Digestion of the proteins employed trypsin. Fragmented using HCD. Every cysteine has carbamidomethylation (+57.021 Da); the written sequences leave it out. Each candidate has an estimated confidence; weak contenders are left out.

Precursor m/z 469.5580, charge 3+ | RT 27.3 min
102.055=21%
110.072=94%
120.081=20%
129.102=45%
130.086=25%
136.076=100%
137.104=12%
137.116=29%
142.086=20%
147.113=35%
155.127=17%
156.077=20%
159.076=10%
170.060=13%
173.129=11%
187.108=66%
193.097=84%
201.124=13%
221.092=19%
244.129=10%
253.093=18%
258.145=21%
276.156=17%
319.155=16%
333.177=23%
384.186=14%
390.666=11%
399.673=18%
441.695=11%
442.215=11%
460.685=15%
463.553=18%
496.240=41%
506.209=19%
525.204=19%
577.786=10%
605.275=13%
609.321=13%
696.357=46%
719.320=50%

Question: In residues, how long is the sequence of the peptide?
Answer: 13 residues in total.

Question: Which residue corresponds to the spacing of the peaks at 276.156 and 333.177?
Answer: Between the peaks lies a gap of 57.021, matching glycine (G), for which the residue mass is 57.021.

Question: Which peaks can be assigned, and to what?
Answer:
102.055 → E immonium
110.072 → H immonium
129.102 → y1-H2O
130.086 → y1-NH3
136.076 → Y immonium
147.113 → y1
159.076 → GT internal
173.129 → SI-CO internal
193.097 → YG-CO internal
201.124 → SI internal
221.092 → YG internal
244.129 → DK internal
253.093 → b2
258.145 → y2-H2O
276.156 → y2
333.177 → y3
390.666 → b8-H2O++
399.673 → b8++
463.553 → precursor-H2O+++
496.240 → y4
577.786 → y11++
609.321 → y5
696.357 → y6

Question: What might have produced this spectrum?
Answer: HN(+0.98)GTGDKSIYGEK
Match confidence: 0.99

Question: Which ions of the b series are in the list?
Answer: b2 and b8.

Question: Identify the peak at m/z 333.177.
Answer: mz=333.177; ion=y3; description=the last 3 residues (GEK), charge 1+